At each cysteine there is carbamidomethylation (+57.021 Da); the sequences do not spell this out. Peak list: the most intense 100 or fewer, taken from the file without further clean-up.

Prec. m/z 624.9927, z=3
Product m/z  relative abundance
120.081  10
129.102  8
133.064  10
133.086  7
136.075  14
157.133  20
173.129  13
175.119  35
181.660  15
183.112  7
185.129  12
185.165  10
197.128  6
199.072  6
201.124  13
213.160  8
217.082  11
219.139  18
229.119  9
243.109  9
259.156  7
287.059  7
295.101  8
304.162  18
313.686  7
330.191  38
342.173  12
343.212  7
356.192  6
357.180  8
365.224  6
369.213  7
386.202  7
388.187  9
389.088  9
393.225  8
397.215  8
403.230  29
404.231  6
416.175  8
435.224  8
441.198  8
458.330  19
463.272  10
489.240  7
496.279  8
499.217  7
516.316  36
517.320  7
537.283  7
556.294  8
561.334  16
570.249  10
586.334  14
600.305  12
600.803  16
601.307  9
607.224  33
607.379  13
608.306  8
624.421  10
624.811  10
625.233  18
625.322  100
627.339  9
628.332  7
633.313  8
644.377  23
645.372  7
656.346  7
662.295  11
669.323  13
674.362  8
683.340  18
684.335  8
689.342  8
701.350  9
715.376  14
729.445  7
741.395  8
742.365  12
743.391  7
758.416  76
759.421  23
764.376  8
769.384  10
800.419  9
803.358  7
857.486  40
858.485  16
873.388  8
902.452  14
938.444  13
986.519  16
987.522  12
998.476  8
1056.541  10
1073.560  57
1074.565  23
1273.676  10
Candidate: IAN[+0.9840]GSGVTVSEVNQLVER (90%)
PTMs: deamidation on N3
Formula: C78H133N23O30
Monoisotopic mass: 1871.9589 Da
Error: -1.4 ppm
Intensity explained: 50%
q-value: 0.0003
From protein: Signal recognition particle protein (ffh, P9WGD7)
Species: Mycobacterium tuberculosis
Neutral mass: 1871.956 Da
Peak assignments:
- 157.133: a2
- 173.129: int(VT-CO)
- 175.119: y1
- 183.112: int(VT-H2O)
- 185.129: b2
- 185.165: int(LV-CO)
- 199.072: int(SE-H2O)
- 201.124: int(VT)
- 213.160: int(LV)
- 217.082: int(SE)
- 229.119: int(EV)
- 243.109: int(NQ)
- 304.162: y2
- 313.686: y5-H2O++
- 356.192: int(NQL)
- 357.180: b4
- 386.202: y3-NH3
- 403.230: y3
- 404.231: y3 isotope
- 516.316: y4
- 517.320: y4 isotope
- 537.283: y9++
- 600.305: b7
- 601.307: b7 isotope
- 627.339: y5-NH3
- 628.332: y11-H2O++
- 644.377: y5
- 683.340: b8-H2O
- 701.350: b8
- 715.376: y13++
- 741.395: y6-NH3
- 758.416: y6
- 759.421: y6 isotope
- 800.419: b9
- 857.486: y7
- 858.485: y7 isotope
- 986.519: y8
- 987.522: y8 isotope
- 998.476: b11-H2O
- 1056.541: y9-NH3
- 1073.560: y9
- 1074.565: y9 isotope
- 1273.676: y11

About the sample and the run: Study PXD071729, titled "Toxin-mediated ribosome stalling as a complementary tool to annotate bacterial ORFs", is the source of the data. The sample was obtained from Mycobacterium tuberculosis H37Rv. Protease for the digest: trypsin. The instrument in this experiment was Orbitrap Eclipse.